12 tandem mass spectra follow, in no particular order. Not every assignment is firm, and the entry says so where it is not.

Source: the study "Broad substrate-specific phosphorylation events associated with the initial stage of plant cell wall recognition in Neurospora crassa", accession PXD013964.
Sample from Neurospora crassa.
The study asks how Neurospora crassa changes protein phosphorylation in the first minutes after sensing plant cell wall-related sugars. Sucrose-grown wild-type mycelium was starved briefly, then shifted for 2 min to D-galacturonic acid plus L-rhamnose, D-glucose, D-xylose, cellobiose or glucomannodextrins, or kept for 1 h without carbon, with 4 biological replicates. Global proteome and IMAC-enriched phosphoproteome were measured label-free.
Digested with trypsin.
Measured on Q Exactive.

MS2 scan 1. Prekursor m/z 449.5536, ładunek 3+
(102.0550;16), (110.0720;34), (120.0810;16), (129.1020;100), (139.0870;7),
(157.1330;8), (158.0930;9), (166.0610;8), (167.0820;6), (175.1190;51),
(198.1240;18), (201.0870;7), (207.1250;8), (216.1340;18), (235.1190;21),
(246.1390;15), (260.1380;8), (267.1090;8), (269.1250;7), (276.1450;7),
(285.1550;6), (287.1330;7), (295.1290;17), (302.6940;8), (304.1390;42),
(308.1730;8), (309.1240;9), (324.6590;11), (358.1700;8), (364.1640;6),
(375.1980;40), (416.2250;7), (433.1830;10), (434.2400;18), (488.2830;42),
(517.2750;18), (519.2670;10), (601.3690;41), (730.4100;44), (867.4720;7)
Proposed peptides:
#1 SKS(ph)PHELLAER - 0.99
Formula: C54H92N17O21P
Peak assignments:
(102.0550;16) imm E, (110.0720;34) imm H, (120.0810;16) none, (129.1020;100) none, (139.0870;7) none,
(157.1330;8) none, (158.0930;9) y1-NH3, (166.0610;8) none, (167.0820;6) none, (175.1190;51) y1,
(198.1240;18) b2-H2O, (201.0870;7) int AE, (207.1250;8) int PH-CO, (216.1340;18) b2, (235.1190;21) int PH,
(246.1390;15) none, (260.1380;8) b5-H3PO4++, (267.1090;8) int HE, (269.1250;7) none, (276.1450;7) none,
(285.1550;6) b3-H3PO4, (287.1330;7) y2-NH3, (295.1290;17) none, (302.6940;8) none, (304.1390;42) none,
(308.1730;8) none, (309.1240;9) b5++, (324.6590;11) b6-H3PO4++, (358.1700;8) y3-NH3, (364.1640;6) int PHE,
(375.1980;40) y3, (416.2250;7) none, (433.1830;10) none, (434.2400;18) y7++, (488.2830;42) y4,
(517.2750;18) y9-H3PO4++, (519.2670;10) b5-H3PO4, (601.3690;41) y5, (730.4100;44) y6, (867.4720;7) y7

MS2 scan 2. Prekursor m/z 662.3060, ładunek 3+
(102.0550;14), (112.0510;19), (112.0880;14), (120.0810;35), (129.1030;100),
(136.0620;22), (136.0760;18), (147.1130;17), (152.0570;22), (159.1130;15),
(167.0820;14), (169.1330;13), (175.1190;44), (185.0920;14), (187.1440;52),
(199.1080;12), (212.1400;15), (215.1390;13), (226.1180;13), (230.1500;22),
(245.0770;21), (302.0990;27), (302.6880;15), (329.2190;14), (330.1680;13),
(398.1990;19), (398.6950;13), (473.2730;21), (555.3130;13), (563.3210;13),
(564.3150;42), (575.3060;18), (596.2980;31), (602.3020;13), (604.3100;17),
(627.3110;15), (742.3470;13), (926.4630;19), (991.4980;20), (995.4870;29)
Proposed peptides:
#1 TIDLTSAGSTPSAET(ph)PAGTK - 0.35
#2 TIDLTSAGST(ph)PSAETPAGTK - 0.15
The doubt is over which residue is modified.
Peak assignments (top candidate):
(102.0550;14) imm E, (112.0510;19) none, (112.0880;14) none, (120.0810;35) none, (129.1030;100) y1-H2O,
(136.0620;22) none, (136.0760;18) none, (147.1130;17) y1, (152.0570;22) none, (159.1130;15) none,
(167.0820;14) none, (169.1330;13) none, (175.1190;44) none, (185.0920;14) none, (187.1440;52) a2,
(199.1080;12) none, (212.1400;15) none, (215.1390;13) b2, (226.1180;13) none, (230.1500;22) y2-H2O,
(245.0770;21) none, (302.0990;27) none, (302.6880;15) none, (329.2190;14) none, (330.1680;13) b3,
(398.1990;19) none, (398.6950;13) none, (473.2730;21) y5, (555.3130;13) none, (563.3210;13) none,
(564.3150;42) none, (575.3060;18) none, (596.2980;31) none, (602.3020;13) none, (604.3100;17) none,
(627.3110;15) none, (742.3470;13) none, (926.4630;19) none, (991.4980;20) none, (995.4870;29) none

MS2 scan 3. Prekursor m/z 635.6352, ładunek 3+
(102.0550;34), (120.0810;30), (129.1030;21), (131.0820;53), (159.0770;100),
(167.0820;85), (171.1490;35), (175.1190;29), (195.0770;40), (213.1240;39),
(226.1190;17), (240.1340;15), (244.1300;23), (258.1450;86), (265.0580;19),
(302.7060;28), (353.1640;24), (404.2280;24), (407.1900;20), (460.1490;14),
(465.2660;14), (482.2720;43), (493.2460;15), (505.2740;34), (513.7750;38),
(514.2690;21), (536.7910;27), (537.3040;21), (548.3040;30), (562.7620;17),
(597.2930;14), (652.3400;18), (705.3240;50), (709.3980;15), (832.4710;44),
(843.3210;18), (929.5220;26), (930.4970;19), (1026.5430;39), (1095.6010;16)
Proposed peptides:
#1 SAVVGSLPS(ph)PPAS(ph)LPTHK - 0.85
Formula: C78H131N21O30P2; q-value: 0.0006
Peak assignments:
(102.0550;34) none, (120.0810;30) none, (129.1030;21) y1-H2O, (131.0820;53) a2, (159.0770;100) b2,
(167.0820;85) none, (171.1490;35) none, (175.1190;29) none, (195.0770;40) none, (213.1240;39) none,
(226.1190;17) int VGS-H2O, (240.1340;15) b3-H2O, (244.1300;23) int VGS, (258.1450;86) b3, (265.0580;19) none,
(302.7060;28) none, (353.1640;24) none, (404.2280;24) none, (407.1900;20) none, (460.1490;14) none,
(465.2660;14) y9-H3PO4++, (482.2720;43) y4, (493.2460;15) none, (505.2740;34) none, (513.7750;38) none,
(514.2690;21) none, (536.7910;27) none, (537.3040;21) none, (548.3040;30) none, (562.7620;17) none,
(597.2930;14) y11-H3PO4++, (652.3400;18) none, (705.3240;50) none, (709.3980;15) none, (832.4710;44) y8-H3PO4,
(843.3210;18) none, (929.5220;26) y9-H3PO4, (930.4970;19) none, (1026.5430;39) none, (1095.6010;16) none

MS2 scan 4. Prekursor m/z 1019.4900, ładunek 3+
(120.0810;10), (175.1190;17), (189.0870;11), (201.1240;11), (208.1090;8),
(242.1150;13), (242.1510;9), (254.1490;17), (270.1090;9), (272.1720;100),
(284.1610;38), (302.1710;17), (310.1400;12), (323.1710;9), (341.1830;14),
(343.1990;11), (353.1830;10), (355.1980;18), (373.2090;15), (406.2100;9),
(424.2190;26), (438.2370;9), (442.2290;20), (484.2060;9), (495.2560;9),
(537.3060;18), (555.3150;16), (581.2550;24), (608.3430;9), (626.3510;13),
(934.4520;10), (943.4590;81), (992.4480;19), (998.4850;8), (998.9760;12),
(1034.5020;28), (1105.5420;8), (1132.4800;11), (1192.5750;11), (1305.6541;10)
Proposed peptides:
#1 TSIASIASTIQPPDGVDLSAPAHETTGS(ph)PR - 0.75
#2 TSIASIASTIQPPDGVDLSAPAHET(ph)TGSPR - 0.10
#3 TSIASIASTIQPPDGVDLSAPAHETT(ph)GSPR - 0.05
The doubt is over which residue is modified.
Peak assignments (top candidate):
(120.0810;10) none, (175.1190;17) y1, (189.0870;11) b2, (201.1240;11) int SI, (208.1090;8) none,
(242.1150;13) none, (242.1510;9) int IQ, (254.1490;17) none, (270.1090;9) int PDG, (272.1720;100) y2,
(284.1610;38) b3-H2O, (302.1710;17) b3, (310.1400;12) int PPD, (323.1710;9) int QPP, (341.1830;14) none,
(343.1990;11) int TIQ, (353.1830;10) none, (355.1980;18) b4-H2O, (373.2090;15) b4, (406.2100;9) none,
(424.2190;26) none, (438.2370;9) none, (442.2290;20) b5-H2O, (484.2060;9) int PDGVD, (495.2560;9) none,
(537.3060;18) none, (555.3150;16) b6-H2O, (581.2550;24) int PPDGVD, (608.3430;9) none, (626.3510;13) b7-H2O,
(934.4520;10) none, (943.4590;81) y19-H3PO4++, (992.4480;19) y19++, (998.4850;8) none, (998.9760;12) none,
(1034.5020;28) y10-H3PO4, (1105.5420;8) y11-H3PO4, (1132.4800;11) y10, (1192.5750;11) y12-H3PO4, (1305.6541;10) y13-H3PO4

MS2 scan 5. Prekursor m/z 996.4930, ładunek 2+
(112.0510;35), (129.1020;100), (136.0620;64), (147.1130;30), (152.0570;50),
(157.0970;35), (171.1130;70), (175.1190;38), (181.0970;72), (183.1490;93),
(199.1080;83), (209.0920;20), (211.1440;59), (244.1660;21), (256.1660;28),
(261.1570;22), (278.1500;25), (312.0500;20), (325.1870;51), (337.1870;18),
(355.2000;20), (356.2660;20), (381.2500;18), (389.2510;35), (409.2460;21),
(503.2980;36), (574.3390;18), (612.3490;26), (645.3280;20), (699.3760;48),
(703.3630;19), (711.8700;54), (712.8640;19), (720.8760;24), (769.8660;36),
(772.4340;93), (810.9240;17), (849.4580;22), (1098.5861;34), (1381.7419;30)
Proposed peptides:
#1 VGVPTPINSSTS(ph)PTANGGKK - 0.65
#2 VGVPTPINSS(ph)TSPTANGGKK - 0.10
#3 VGVPTPINS(ph)STSPTANGGKK - 0.05
#4 VGVPTPINSST(ph)SPTANGGKK - 0.05
The doubt is over which residue is modified.
Peak assignments (top candidate):
(112.0510;35) none, (129.1020;100) a2, (136.0620;64) none, (147.1130;30) y1, (152.0570;50) none,
(157.0970;35) b2, (171.1130;70) none, (175.1190;38) none, (181.0970;72) none, (183.1490;93) none,
(199.1080;83) none, (209.0920;20) none, (211.1440;59) none, (244.1660;21) none, (256.1660;28) b3,
(261.1570;22) none, (278.1500;25) none, (312.0500;20) none, (325.1870;51) int PIN, (337.1870;18) none,
(355.2000;20) int GVPT, (356.2660;20) none, (381.2500;18) none, (389.2510;35) y4, (409.2460;21) int PTPI,
(503.2980;36) y5, (574.3390;18) none, (612.3490;26) none, (645.3280;20) none, (699.3760;48) none,
(703.3630;19) none, (711.8700;54) none, (712.8640;19) none, (720.8760;24) y15-H3PO4++, (769.8660;36) y15++,
(772.4340;93) y8, (810.9240;17) none, (849.4580;22) none, (1098.5861;34) none, (1381.7419;30) none

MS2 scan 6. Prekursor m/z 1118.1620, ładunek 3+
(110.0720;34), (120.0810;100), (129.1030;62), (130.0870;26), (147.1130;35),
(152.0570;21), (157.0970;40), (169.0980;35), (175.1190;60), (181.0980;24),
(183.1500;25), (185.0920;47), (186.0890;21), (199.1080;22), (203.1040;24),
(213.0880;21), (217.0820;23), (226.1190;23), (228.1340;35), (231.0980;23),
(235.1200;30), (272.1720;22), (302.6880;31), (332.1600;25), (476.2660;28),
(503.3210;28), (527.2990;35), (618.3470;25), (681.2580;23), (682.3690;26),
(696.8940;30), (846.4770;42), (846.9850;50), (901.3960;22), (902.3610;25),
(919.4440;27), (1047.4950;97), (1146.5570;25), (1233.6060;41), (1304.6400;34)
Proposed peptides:
#1 TEPHS(ph)GNVSEAGDLASTTDVASVGAADDDKEVK - 0.45
#2 TEPHSGNVS(ph)EAGDLASTTDVASVGAADDDKEVK - 0.30
#3 T(ph)EPHSGNVSEAGDLASTTDVASVGAADDDKEVK - 0.10
The doubt is over which residue is modified.
Peak assignments (top candidate):
(110.0720;34) imm H, (120.0810;100) none, (129.1030;62) y1-H2O, (130.0870;26) y1-NH3, (147.1130;35) y1,
(152.0570;21) none, (157.0970;40) none, (169.0980;35) none, (175.1190;60) none, (181.0980;24) none,
(183.1500;25) none, (185.0920;47) none, (186.0890;21) none, (199.1080;22) none, (203.1040;24) a2,
(213.0880;21) b2-H2O, (217.0820;23) none, (226.1190;23) none, (228.1340;35) int VGA, (231.0980;23) b2,
(235.1200;30) none, (272.1720;22) none, (302.6880;31) none, (332.1600;25) none, (476.2660;28) none,
(503.3210;28) y4, (527.2990;35) none, (618.3470;25) y5, (681.2580;23) b13++, (682.3690;26) none,
(696.8940;30) none, (846.4770;42) none, (846.9850;50) none, (901.3960;22) none, (902.3610;25) none,
(919.4440;27) y8, (1047.4950;97) y10, (1146.5570;25) y11, (1233.6060;41) y12, (1304.6400;34) y13

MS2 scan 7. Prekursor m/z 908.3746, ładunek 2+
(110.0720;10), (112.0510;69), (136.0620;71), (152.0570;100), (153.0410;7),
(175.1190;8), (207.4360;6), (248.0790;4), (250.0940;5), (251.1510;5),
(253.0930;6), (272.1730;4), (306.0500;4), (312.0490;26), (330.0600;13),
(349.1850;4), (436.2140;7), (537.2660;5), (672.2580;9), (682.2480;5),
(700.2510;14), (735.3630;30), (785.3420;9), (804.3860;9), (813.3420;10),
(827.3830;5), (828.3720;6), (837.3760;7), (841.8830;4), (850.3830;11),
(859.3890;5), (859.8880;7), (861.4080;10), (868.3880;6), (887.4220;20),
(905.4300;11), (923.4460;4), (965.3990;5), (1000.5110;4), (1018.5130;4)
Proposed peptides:
#1 SSSGEDHLTS(ph)PTTSSSR - 0.90
#2 SSSGEDHLT(ph)SPTTSSSR - 0.05
The doubt is over which residue is modified.
Formula: C67H111N22O35P
Peak assignments (top candidate):
(110.0720;10) imm H, (112.0510;69) none, (136.0620;71) none, (152.0570;100) none, (153.0410;7) none,
(175.1190;8) y1, (207.4360;6) none, (248.0790;4) none, (250.0940;5) none, (251.1510;5) none,
(253.0930;6) none, (272.1730;4) none, (306.0500;4) none, (312.0490;26) none, (330.0600;13) none,
(349.1850;4) y3, (436.2140;7) y4, (537.2660;5) y5, (672.2580;9) a7, (682.2480;5) b7-H2O,
(700.2510;14) b7, (735.3630;30) y7, (785.3420;9) a8, (804.3860;9) y8-H3PO4, (813.3420;10) b8,
(827.3830;5) none, (828.3720;6) none, (837.3760;7) none, (841.8830;4) none, (850.3830;11) none,
(859.3890;5) precursor-H3PO4++, (859.8880;7) precursor-H3PO4++ M+1, (861.4080;10) none, (868.3880;6) none, (887.4220;20) none,
(905.4300;11) y9-H3PO4, (923.4460;4) none, (965.3990;5) none, (1000.5110;4) none, (1018.5130;4) y10-H3PO4

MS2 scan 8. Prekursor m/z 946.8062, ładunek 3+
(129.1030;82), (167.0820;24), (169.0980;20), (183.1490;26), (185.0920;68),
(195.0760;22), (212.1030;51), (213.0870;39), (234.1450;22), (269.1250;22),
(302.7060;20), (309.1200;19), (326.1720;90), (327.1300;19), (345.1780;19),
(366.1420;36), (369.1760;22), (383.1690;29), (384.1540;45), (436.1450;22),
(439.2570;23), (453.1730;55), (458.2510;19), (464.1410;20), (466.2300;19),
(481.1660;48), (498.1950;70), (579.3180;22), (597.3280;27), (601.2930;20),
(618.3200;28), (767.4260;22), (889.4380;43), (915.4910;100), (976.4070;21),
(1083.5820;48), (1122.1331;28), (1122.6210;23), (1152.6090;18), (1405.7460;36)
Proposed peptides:
#1 DPNGNPLDLSAIKGPVS(ph)PAPSIQQQSK - 0.90
Formula: C119H197N34O44P; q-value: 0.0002
Peak assignments:
(129.1030;82) y1-H2O, (167.0820;24) none, (169.0980;20) int PA, (183.1490;26) none, (185.0920;68) a2,
(195.0760;22) b2-H2O, (212.1030;51) int PN, (213.0870;39) b2, (234.1450;22) y2, (269.1250;22) int PNG,
(302.7060;20) none, (309.1200;19) b3-H2O, (326.1720;90) int PLD, (327.1300;19) b3, (345.1780;19) y3-NH3,
(366.1420;36) b4-H2O, (369.1760;22) none, (383.1690;29) int PNGN, (384.1540;45) b4, (436.1450;22) none,
(439.2570;23) int PLDL, (453.1730;55) none, (458.2510;19) y8++, (464.1410;20) none, (466.2300;19) none,
(481.1660;48) b5-NH3, (498.1950;70) b5, (579.3180;22) none, (597.3280;27) int PLDLSA, (601.2930;20) y5-NH3,
(618.3200;28) y5, (767.4260;22) y15-H3PO4++, (889.4380;43) none, (915.4910;100) y8, (976.4070;21) none,
(1083.5820;48) y10, (1122.1331;28) y22-H3PO4++, (1122.6210;23) none, (1152.6090;18) y11-H3PO4, (1405.7460;36) y14-H3PO4

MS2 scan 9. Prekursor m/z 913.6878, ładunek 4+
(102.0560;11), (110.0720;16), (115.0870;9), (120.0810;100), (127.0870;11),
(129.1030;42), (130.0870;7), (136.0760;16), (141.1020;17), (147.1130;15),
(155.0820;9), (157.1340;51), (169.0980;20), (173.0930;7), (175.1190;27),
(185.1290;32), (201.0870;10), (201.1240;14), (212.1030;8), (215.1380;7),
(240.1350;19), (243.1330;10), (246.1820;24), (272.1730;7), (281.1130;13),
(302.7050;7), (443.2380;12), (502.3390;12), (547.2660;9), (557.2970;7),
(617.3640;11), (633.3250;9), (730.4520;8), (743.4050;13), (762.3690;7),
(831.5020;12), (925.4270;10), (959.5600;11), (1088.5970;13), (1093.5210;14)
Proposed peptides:
#1 AILEEKKSFDASAANVRPFSEST(ph)PAYENASDVK - 0.20
#2 AILEEKKS(ph)FDASAANVRPFSESTPAYENASDVK - 0.10
#3 AILEEKKSFDAS(ph)AANVRPFSESTPAYENASDVK - 0.10
#4 AILEEKKSFDASAANVRPFSES(ph)TPAYENASDVK - 0.10
The doubt is over which residue is modified.
Peak assignments (top candidate):
(102.0560;11) imm E, (110.0720;16) none, (115.0870;9) none, (120.0810;100) imm F, (127.0870;11) none,
(129.1030;42) y1-H2O, (130.0870;7) y1-NH3, (136.0760;16) imm Y, (141.1020;17) int PA-CO, (147.1130;15) y1,
(155.0820;9) none, (157.1340;51) a2, (169.0980;20) int PA, (173.0930;7) none, (175.1190;27) none,
(185.1290;32) b2, (201.0870;10) none, (201.1240;14) none, (212.1030;8) none, (215.1380;7) int LE-CO,
(240.1350;19) none, (243.1330;10) int LE, (246.1820;24) y2, (272.1730;7) none, (281.1130;13) none,
(302.7050;7) none, (443.2380;12) none, (502.3390;12) none, (547.2660;9) y10++, (557.2970;7) none,
(617.3640;11) none, (633.3250;9) y6, (730.4520;8) none, (743.4050;13) none, (762.3690;7) y7,
(831.5020;12) none, (925.4270;10) y8, (959.5600;11) none, (1088.5970;13) none, (1093.5210;14) y10

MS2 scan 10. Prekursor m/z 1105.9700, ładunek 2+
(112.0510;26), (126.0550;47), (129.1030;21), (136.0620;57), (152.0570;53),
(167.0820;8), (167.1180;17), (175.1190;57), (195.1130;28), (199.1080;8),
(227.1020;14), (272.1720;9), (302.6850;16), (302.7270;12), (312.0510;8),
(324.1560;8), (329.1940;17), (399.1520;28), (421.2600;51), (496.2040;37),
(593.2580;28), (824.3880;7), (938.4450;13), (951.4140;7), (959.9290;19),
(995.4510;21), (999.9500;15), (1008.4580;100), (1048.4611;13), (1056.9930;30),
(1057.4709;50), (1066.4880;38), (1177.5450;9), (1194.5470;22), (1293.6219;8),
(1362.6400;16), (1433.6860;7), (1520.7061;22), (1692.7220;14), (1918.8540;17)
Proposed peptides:
#1 PPPEGDSAS(ph)VQAGNNSSDFVR - 0.98
Formula: C88H136N27O38P
Peak assignments:
(112.0510;26) none, (126.0550;47) none, (129.1030;21) none, (136.0620;57) none, (152.0570;53) none,
(167.0820;8) none, (167.1180;17) a2, (175.1190;57) y1, (195.1130;28) b2, (199.1080;8) int PE-CO,
(227.1020;14) int PE, (272.1720;9) none, (302.6850;16) none, (302.7270;12) none, (312.0510;8) none,
(324.1560;8) int PPE, (329.1940;17) none, (399.1520;28) int PEGD, (421.2600;51) y3, (496.2040;37) int PPEGD,
(593.2580;28) b6, (824.3880;7) y7, (938.4450;13) y8, (951.4140;7) none, (959.9290;19) y19-H3PO4++,
(995.4510;21) y9, (999.9500;15) none, (1008.4580;100) y20-H3PO4++, (1048.4611;13) none, (1056.9930;30) precursor-H3PO4++,
(1057.4709;50) none, (1066.4880;38) y10, (1177.5450;9) y11-NH3, (1194.5470;22) y11, (1293.6219;8) y12,
(1362.6400;16) y13-H3PO4, (1433.6860;7) y14-H3PO4, (1520.7061;22) y15-H3PO4, (1692.7220;14) b18-H3PO4, (1918.8540;17) y19-H3PO4

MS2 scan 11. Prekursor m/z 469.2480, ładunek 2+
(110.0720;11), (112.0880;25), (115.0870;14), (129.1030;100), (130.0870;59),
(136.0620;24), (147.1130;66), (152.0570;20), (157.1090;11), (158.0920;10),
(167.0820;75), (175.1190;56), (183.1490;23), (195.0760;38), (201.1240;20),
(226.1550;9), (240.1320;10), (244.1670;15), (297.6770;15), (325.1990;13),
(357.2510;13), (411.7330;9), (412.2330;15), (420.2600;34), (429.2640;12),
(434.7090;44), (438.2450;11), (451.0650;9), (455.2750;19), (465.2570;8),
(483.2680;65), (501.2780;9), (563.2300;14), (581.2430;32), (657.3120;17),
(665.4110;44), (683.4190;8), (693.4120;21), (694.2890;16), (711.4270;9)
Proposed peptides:
#1 RVS(ph)SAPLK - 0.85
#2 RVSS(ph)APLK - 0.15
The doubt is over which residue is modified.
Formula: C37H69N12O14P
Peak assignments (top candidate):
(110.0720;11) none, (112.0880;25) imm R-NH3, (115.0870;14) none, (129.1030;100) y1-H2O, (130.0870;59) y1-NH3,
(136.0620;24) none, (147.1130;66) y1, (152.0570;20) none, (157.1090;11) none, (158.0920;10) none,
(167.0820;75) none, (175.1190;56) none, (183.1490;23) none, (195.0760;38) none, (201.1240;20) none,
(226.1550;9) none, (240.1320;10) none, (244.1670;15) none, (297.6770;15) none, (325.1990;13) b3-H3PO4,
(357.2510;13) y3, (411.7330;9) none, (412.2330;15) b4-H3PO4, (420.2600;34) precursor-H3PO4++, (429.2640;12) none,
(434.7090;44) none, (438.2450;11) none, (451.0650;9) none, (455.2750;19) none, (465.2570;8) none,
(483.2680;65) b5-H3PO4, (501.2780;9) none, (563.2300;14) b5-H2O, (581.2430;32) b5, (657.3120;17) none,
(665.4110;44) none, (683.4190;8) y7-H3PO4, (693.4120;21) b7-H3PO4, (694.2890;16) none, (711.4270;9) none

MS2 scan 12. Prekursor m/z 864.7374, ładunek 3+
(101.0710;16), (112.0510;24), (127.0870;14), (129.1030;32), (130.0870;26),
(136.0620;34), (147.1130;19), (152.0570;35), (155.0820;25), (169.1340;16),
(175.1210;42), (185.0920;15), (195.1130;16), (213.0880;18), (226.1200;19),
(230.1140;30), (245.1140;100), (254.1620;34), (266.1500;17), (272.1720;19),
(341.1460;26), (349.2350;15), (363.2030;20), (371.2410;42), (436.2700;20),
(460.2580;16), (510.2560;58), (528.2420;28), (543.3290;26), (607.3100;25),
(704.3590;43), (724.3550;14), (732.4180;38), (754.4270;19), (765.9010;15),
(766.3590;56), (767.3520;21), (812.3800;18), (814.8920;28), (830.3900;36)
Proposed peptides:
#1 TTPGTTGNPVSPDQANTTSLNS(ph)PVR - 0.50
#2 TTPGTTGNPVSPDQANTTS(ph)LNSPVR - 0.10
The doubt is over which residue is modified.
Peak assignments (top candidate):
(101.0710;16) imm Q, (112.0510;24) none, (127.0870;14) none, (129.1030;32) none, (130.0870;26) none,
(136.0620;34) none, (147.1130;19) none, (152.0570;35) none, (155.0820;25) none, (169.1340;16) none,
(175.1210;42) y1, (185.0920;15) b2-H2O, (195.1130;16) none, (213.0880;18) none, (226.1200;19) none,
(230.1140;30) none, (245.1140;100) none, (254.1620;34) none, (266.1500;17) none, (272.1720;19) none,
(341.1460;26) none, (349.2350;15) none, (363.2030;20) none, (371.2410;42) y3, (436.2700;20) none,
(460.2580;16) none, (510.2560;58) none, (528.2420;28) none, (543.3290;26) none, (607.3100;25) none,
(704.3590;43) none, (724.3550;14) none, (732.4180;38) none, (754.4270;19) y7-H3PO4, (765.9010;15) none,
(766.3590;56) none, (767.3520;21) none, (812.3800;18) none, (814.8920;28) none, (830.3900;36) none